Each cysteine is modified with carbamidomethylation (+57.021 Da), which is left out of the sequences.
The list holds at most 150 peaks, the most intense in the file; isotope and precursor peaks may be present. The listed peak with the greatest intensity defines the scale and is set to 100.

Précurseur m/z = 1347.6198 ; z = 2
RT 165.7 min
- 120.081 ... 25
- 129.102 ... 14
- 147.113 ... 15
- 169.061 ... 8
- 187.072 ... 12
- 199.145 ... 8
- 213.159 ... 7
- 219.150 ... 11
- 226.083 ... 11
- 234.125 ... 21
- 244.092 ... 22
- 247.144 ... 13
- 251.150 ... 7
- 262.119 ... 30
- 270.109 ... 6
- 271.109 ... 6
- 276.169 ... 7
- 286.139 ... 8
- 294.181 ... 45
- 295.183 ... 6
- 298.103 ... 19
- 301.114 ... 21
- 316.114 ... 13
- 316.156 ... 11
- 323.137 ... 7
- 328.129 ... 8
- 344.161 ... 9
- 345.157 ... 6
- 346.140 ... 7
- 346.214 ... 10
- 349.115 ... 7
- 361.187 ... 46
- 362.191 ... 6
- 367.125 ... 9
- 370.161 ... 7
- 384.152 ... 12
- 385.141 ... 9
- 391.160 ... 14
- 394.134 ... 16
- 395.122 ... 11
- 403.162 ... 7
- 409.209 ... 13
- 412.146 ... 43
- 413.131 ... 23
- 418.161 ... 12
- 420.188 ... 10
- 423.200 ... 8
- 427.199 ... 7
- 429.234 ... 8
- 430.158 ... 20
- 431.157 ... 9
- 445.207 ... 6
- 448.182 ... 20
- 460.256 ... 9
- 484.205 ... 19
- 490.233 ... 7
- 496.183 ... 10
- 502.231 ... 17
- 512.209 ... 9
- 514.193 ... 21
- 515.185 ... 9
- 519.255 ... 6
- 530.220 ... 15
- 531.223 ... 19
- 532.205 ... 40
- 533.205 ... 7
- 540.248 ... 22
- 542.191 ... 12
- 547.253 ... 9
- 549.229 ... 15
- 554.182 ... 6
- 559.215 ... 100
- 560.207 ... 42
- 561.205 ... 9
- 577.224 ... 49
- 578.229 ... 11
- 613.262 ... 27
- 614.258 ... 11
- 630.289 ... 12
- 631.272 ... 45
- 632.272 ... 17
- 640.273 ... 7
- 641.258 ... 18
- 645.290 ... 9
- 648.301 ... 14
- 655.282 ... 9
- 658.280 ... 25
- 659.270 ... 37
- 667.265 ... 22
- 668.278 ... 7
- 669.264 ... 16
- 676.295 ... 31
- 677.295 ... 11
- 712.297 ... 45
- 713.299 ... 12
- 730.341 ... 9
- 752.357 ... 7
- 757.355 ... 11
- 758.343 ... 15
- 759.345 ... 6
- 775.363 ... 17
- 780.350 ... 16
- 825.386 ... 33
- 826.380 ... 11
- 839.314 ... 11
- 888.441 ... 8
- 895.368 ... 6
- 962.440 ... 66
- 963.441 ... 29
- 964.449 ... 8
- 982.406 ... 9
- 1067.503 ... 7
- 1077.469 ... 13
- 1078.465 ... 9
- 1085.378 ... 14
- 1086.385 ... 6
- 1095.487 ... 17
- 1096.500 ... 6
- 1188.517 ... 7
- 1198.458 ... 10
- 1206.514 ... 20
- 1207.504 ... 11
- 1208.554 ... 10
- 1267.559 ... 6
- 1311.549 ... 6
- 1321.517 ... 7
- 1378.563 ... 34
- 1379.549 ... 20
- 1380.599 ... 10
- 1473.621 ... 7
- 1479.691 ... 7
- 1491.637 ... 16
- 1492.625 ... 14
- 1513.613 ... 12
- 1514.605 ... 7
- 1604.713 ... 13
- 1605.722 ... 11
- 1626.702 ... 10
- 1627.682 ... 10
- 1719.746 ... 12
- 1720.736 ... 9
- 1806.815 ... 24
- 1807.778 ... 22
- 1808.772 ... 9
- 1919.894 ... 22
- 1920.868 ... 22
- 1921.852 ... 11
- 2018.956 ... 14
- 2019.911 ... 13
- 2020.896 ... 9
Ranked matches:
* EGENFVVLSDILGDEDHLGDMDFK (99%)
Mods: none; Bonds covered: 22 of 23; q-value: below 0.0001; Protein: Polyribonucleotide nucleotidyltransferase (pnp, B4F2C3); Species: Proteus mirabilis; Measured neutral mass: 2693.225 Da
Ions assigned: 147.113 y1, 294.181 y2, 409.209 y3, 540.248 y4, 655.282 y5, 712.297 y6, 825.386 y7, 962.440 y8, 1077.469 y9, 1206.514 y10, 1321.517 y11, 1378.563 y12, 1491.637 y13, 1604.713 y14, 1719.746 y15, 1806.815 y16, 1919.894 y17, 2018.956 y18, 187.072 b2, 316.114 b3, 430.158 b4, 577.224 b5, 676.295 b6, 775.363 b7, 888.441 b8, 129.102 y1-H2O, 276.169 y2-H2O, 1188.517 y10-H2O, 1473.621 y13-H2O, 169.061 b2-H2O, 298.103 b3-H2O, 412.146 b4-H2O, 413.131 b4-NH3, 559.215 b5-H2O, 560.207 b5-NH3, 658.280 b6-H2O, 659.270 b6-NH3, 757.355 b7-H2O, 758.343 b7-NH3, 549.229 a5, 648.301 a6, 199.145 internal VV, 213.159 internal VL, 219.150 internal FV-CO, 226.083 internal EN-H2O, 234.125 internal NF-CO, 244.092 internal EN, 247.144 internal FV, 251.150 internal HL, 262.119 internal NF, 286.139 internal LGD, 301.114 internal GEN, 346.214 internal FVV, 361.187 internal NFV, 391.160 internal ENF, 423.200 internal DHLG, 429.234 internal LSDI, 448.182 internal GENF, 460.256 internal NFVV, 490.233 internal ENFV, 120.081 immonium F, 295.183 y2 13C, 362.191 internal NFV 13C, 561.205 b5-NH3 13C, 578.229 b5 13C, 677.295 b6 13C, 713.299 y6 13C, 759.345 b7-NH3 13C, 963.441 y8 13C, 964.449 y8 13C2, 1078.465 y9 13C, 1605.722 y14 13C, 1720.736 y15 13C

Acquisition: The study's record names Candida albicans and Proteus mirabilis HI4320. Experimental condition: strain: HI4320; medium: KBM cell culture medium; treatment: none (unconditioned medium); time: 5 h. Proteolytic enzyme: trypsin. Measurements were performed with Q Exactive HF as the instrument.